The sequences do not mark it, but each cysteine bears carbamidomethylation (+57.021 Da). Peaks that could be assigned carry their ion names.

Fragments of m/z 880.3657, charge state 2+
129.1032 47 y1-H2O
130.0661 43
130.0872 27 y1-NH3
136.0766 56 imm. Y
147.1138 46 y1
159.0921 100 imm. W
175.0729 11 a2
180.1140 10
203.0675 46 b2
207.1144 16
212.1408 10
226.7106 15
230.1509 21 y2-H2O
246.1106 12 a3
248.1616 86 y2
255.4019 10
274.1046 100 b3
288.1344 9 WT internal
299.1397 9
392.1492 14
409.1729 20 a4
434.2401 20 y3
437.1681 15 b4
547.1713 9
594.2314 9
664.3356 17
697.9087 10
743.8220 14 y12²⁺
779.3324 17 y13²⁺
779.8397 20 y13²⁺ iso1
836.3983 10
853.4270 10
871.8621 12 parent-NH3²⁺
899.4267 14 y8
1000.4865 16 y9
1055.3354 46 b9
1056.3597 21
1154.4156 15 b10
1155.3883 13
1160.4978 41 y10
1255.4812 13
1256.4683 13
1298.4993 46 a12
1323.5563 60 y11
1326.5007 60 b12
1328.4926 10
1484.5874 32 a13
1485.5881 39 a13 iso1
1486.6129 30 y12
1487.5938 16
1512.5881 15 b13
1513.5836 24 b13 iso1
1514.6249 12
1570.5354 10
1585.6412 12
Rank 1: SDAYYCTGDVTAWTK with a sodium ion in place of a proton (+21.982 Da); the site is not settled [0.90]
Protein: Poly [ADP-ribose] polymerase 1 (PARP1, P09874)
Location: 306-320
Organism: Homo sapiens
Neutral mass: 1758.717 Da

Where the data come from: Derived from Homo sapiens. The study asks how G-quadruplex structures in core promoter DNA influence transcription by identifying nuclear proteins that bind a biotin-labeled G4-forming core promoter DNA. Pull-downs with HEK293T nuclear extract were done with or without the G4-stabilizing ligand TMPyP4 (20 µM). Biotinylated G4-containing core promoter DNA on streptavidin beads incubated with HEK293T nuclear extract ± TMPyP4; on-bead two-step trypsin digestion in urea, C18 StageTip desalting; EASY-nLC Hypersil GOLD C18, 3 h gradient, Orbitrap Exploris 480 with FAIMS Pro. The sample: strain: HEK293T; material: nuclear extract; extract: pull-down with biotinylated G4-containing core promoter DNA; treatment: vehicle (DMSO). The sample was digested using trypsin. Note that the data were acquired on Orbitrap Exploris 480 with HCD fragmentation.